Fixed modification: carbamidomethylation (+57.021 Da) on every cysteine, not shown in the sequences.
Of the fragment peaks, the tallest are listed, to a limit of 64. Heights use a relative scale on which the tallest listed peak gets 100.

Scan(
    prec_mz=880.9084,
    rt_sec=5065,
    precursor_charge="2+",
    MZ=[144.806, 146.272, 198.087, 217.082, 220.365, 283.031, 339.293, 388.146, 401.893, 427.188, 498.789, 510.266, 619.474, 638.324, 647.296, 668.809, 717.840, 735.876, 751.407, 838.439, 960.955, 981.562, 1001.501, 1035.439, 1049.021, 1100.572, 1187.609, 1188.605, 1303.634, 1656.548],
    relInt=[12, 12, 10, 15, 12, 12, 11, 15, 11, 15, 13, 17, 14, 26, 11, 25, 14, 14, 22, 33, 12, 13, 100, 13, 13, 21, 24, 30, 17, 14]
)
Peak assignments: 510.266 y4 | 638.324 y5 +Q | 751.407 y6 +L | 838.439 y7 +S | 1001.501 y8 +Y | 1100.572 y9 +V | 1187.609 y10 +S | 217.082 b2 +SE | 388.146 b4 +NG | 1188.605 y10+i
Proposed peptide: SENGADSVYSLQFTSR - 99%
Modifications: none; Formula: C74H113N21O29; Precursor mass error: +0.5 ppm; Cleavages seen: 9 of 15; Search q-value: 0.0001; Protein: Cystatin kininogen-type domain-containing protein (kng1, A0A671TP38); Position in protein: 72-87; Taxon: Sparus aurata; Order not shown by the fragments: S1-E2, N3-G4, A5-D6, F13-R16

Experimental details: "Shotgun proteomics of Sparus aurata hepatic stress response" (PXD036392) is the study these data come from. Source organism: Sparus aurata. Experimental condition: material: liver; trial: net handling; time: 45 days. The digest was prepared with trypsin. Note that the instrument was Q Exactive.